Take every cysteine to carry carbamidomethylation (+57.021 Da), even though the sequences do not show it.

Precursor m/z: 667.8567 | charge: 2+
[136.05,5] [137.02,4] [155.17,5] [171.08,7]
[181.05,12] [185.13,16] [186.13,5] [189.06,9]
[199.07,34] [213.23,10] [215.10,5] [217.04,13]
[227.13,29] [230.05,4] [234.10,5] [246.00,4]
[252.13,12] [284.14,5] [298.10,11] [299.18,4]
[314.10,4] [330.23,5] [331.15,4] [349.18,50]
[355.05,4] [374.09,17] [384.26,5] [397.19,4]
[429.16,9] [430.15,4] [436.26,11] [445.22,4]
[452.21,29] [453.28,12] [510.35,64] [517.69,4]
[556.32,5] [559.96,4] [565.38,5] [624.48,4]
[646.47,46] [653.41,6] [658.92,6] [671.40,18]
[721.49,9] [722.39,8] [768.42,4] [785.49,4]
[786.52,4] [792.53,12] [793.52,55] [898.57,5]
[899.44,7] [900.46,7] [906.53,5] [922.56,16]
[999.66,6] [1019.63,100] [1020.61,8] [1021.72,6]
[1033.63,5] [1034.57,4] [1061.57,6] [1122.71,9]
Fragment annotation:
m/z 155.17: y1 +K[+8.0142]
m/z 252.13: y2 +P
m/z 349.18: y3 +P
m/z 436.26: y4 +S
m/z 646.47: y6 +PL
m/z 793.52: y7 +F
m/z 922.56: y8 +E
m/z 1019.63: y9 +P
m/z 510.35: y9^2
m/z 559.96: y10^2 +V
m/z 217.04: b2 +ES
m/z 786.52: b7
m/z 899.44: b8 +L
m/z 234.10: y2-18
m/z 199.07: b2-18
m/z 298.10: b3-18
m/z 671.40: b6-18
m/z 768.42: b7-18
m/z 189.06: a2
m/z 658.92: precursor-18^2
m/z 1020.61: y9 13C
Plausible peptides: {"ESVPEFPLSPPK[+8.0142]": "near certain"}
Modified residues: a heavy SILAC label on K12; Explained intensity: 60%; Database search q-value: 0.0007; Source protein: Stathmin (STMN1, P16949); Protein positions: 30-41; Taxon: Homo sapiens; Stretches of unproven order: E1-S2

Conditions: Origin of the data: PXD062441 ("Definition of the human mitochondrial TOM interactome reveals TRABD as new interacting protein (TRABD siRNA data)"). This one is from Homo sapiens. Enzyme used for proteolysis: trypsin. Mass spectrometer: Orbitrap Ascend. Fragmentation method: HCD. Fragment m/z values are accurate only to about 0.5.